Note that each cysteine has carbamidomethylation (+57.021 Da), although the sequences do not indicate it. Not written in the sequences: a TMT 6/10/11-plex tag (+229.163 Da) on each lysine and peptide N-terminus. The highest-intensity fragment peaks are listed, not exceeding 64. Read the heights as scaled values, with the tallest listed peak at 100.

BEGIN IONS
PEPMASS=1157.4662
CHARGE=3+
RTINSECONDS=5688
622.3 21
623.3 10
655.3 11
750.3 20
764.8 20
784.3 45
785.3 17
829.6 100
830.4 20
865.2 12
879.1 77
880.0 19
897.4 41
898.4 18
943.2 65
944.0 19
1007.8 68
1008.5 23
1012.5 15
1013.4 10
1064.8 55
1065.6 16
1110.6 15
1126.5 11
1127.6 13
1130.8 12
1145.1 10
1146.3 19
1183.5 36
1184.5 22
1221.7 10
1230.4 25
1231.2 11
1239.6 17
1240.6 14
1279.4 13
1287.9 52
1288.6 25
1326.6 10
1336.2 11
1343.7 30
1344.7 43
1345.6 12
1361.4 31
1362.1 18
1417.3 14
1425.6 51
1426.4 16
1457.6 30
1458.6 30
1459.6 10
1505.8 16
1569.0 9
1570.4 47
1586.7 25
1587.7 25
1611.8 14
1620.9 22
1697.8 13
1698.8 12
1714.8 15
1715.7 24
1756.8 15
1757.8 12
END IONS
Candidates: {"QHCEPTQECEEVQENCGNDFQCETGR": "secure"}
Chemical formula: C133[13C]4H209N42[15N]O55S4; Matched intensity: 63%; Bond coverage: 16 of 25; Protein match: Complement component C9 (C9, Q62930); Neutral mass: 3469.377 Da
Fragment ions: 622.3 y5, 623.3 y5 isotope, 655.3 b3, 750.3 y6, 764.8 b10^2+, 784.3 b4, 785.3 b4 isotope, 829.6 b11^2+, 879.1 b12^2+, 897.4 y7, 898.4 y7 isotope, 943.2 b13^2+, 1007.8 b14^2+, 1012.5 y8, 1013.4 y8 isotope, 1064.8 b15^2+, 1110.6 b7, 1126.5 y9, 1183.5 y10, 1184.5 y10 isotope, 1230.4 b18^2+, 1239.6 b8, 1240.6 b8 isotope, 1287.9 b19^2+, 1326.6 y11-NH3, 1361.4 b20^2+, 1457.6 y12, 1458.6 y12 isotope, 1586.7 y13, 1587.7 y13 isotope, 1714.8 y14, 1756.8 b12, 1757.8 b12 isotope

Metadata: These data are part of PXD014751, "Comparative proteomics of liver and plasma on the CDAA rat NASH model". Sample: Rattus norvegicus. Sample conditions: strain: Han Wistar (RjHan:WI); time: 12 weeks on diet; diet: CDAA and CSAA animals mixed in one TMT plex. The protease used was trypsin. Mass spectrometer Orbitrap Fusion Lumos, fragmentation CID. Fragment masses are of low resolution, good to about 0.5 m/z.